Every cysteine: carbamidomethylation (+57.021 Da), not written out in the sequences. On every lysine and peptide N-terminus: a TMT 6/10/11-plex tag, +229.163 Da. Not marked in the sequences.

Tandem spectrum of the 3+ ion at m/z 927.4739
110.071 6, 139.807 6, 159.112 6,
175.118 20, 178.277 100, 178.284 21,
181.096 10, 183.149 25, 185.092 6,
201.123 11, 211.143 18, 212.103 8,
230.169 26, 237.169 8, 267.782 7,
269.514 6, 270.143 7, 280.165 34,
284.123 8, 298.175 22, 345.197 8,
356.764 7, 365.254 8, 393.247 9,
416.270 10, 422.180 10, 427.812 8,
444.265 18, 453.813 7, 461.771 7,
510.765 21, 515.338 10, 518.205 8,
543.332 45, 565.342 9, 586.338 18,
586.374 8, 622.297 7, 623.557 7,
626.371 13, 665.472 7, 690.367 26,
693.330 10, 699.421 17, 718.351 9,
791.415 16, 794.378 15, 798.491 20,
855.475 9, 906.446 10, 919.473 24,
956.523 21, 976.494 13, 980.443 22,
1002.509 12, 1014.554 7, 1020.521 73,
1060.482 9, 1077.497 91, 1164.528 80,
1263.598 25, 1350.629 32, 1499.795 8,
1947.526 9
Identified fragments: 175.118: y1, 422.180: y3, 622.297: y5, 693.330: y6, 794.378: y7, 980.443: y9, 1077.497: y10, 1164.528: y11, 1263.598: y12, 1350.629: y13, 345.197: b1, 1499.795: b12-18, 280.165: int PLS-18, 284.123: int PGE, 298.175: int PLS, 230.169: tag ion
Leading candidate: DIVM[+15.9949]TQTPLSVSVSPGETASISCR (highly likely)
Mods: oxidation on M4
Molecular formula: C113[13C]4H199N30[15N]O42S2
Precursor mass error: +2.3 ppm
Bonds covered: 11 of 23
From protein: Ig-like domain-containing protein (A0A8P0PIG4)
Observed mass: 2779.400 Da
Order taken from the database: I2-V11, G16-E17, S20-I21, S22-C23

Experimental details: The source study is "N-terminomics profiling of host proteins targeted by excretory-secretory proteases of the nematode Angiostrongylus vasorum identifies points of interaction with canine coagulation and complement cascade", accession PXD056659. Species listed for the study: Canis lupus familiaris and Angiostrongylus vasorum. Sample details: material: serum; health: healthy; tmt channels: Angiostrongylus vasorum ESP-treated and PBS control, 5 dogs each; extract: post-polymer N-terminal peptides (TAILS). Proteins were proteolysed with trypsin. The measurements used Orbitrap Fusion Lumos as the mass spectrometer and HCD for fragmentation.